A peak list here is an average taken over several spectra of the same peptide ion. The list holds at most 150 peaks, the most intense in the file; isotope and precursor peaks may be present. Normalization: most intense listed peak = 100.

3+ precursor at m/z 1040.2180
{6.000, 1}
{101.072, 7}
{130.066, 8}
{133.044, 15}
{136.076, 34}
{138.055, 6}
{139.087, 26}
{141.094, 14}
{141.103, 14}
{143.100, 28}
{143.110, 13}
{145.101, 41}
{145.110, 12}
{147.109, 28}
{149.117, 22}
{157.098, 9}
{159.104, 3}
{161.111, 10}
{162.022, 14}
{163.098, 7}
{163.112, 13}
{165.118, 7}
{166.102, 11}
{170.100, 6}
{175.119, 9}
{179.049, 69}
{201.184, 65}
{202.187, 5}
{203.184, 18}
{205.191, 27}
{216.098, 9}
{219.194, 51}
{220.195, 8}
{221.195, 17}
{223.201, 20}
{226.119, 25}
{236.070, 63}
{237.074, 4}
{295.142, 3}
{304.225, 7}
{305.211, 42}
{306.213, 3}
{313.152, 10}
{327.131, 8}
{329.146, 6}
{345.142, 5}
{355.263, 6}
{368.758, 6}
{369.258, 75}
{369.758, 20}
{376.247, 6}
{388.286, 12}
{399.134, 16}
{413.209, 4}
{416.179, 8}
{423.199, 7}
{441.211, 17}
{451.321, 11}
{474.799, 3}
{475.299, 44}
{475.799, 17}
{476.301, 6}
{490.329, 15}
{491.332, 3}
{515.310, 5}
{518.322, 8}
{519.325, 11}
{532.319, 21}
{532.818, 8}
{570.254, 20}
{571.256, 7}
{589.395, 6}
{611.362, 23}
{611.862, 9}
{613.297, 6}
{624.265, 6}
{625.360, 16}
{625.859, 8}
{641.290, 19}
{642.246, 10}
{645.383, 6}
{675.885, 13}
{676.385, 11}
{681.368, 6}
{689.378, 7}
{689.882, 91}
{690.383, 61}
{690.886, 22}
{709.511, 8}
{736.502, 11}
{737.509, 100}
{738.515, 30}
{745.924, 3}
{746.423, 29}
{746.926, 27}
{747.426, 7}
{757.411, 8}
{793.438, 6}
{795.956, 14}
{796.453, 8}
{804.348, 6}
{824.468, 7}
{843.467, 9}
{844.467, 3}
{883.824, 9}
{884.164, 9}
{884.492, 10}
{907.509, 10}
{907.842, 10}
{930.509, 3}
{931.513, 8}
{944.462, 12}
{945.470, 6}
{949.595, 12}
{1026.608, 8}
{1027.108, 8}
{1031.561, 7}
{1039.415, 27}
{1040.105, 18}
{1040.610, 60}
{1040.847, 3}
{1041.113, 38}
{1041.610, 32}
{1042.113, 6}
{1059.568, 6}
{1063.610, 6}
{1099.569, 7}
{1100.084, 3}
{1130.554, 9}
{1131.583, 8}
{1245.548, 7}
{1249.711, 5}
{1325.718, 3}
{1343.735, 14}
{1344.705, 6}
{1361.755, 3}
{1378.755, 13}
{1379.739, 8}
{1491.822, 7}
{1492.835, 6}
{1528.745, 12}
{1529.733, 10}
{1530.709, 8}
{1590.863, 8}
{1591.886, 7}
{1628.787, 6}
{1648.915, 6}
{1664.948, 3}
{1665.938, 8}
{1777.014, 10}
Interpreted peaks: 737.509 [b1], 689.882 [b6 2+], 369.258 [b1 2+], 179.049 [y1], 236.070 [y2], 690.383 [b6 2+ 13C], 475.299 [b3 2+], 305.211 [cleaved tag], 136.076 [imm. Y], 738.515 [b1 13C], 746.423 [b7 2+], 746.926 [b7 2+ 13C], 690.886 [b6 2+ 13C2], 532.319 [b4 2+], 570.254 [internal-PQSQE], 369.758 [b1 2+ 13C], 641.290 [internal-PQSQEA], 441.211 [internal-PQSQ], 475.799 [b3 2+ 13C], 399.134 [y3], 625.360 [b5 2+], 133.044 [imm. C(cam)], 795.956 [b8 2+], 1378.755 [b6], 949.595 [b3], 1528.745 [y11], 313.152 [internal-PQS], 1529.733 [y11 13C], 642.246 [internal-PDNWE], 709.511 [a1], 327.131 [internal-PDN], 416.179 [internal-SQEA], 532.818 [b4 2+ 13C], 625.859 [b5 2+ 13C], 796.453 [b8 2+ 13C], 1379.739 [b6 13C], 824.468 [b9 2+], 747.426 [b7 2+ 13C2], 571.256 [internal-PQSQE 13C], 1491.822 [b7], 101.072 [imm. Q], 681.368 [b6-NH3 2+], 329.146 [internal-QEA], 589.395 [internal-VGK(itraq8)], 476.301 [b3 2+ 13C2], 1492.835 [b7 13C], 1249.711 [b5], 345.142 [internal-SQE], 237.074 [y2 13C], 295.142 [internal-PQS-H2O], 306.213 [cleaved tag 13C]
Interpretation: (itraq8)-K(itraq8)PDNWEIVGK(itraq8)PQSQEAYGC(cam) [almost certain]
Molecular formula: C117[13C]21H216N35[15N]3O41S
Calculated monoisotopic mass: 3117.6321 Da
Share of listed intensity explained: 47%
Residues whose order the peaks leave open: P2-D3, K10-A16

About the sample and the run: The biological source of the sample is Escherichia coli. MS/MS fragmentation: HCD.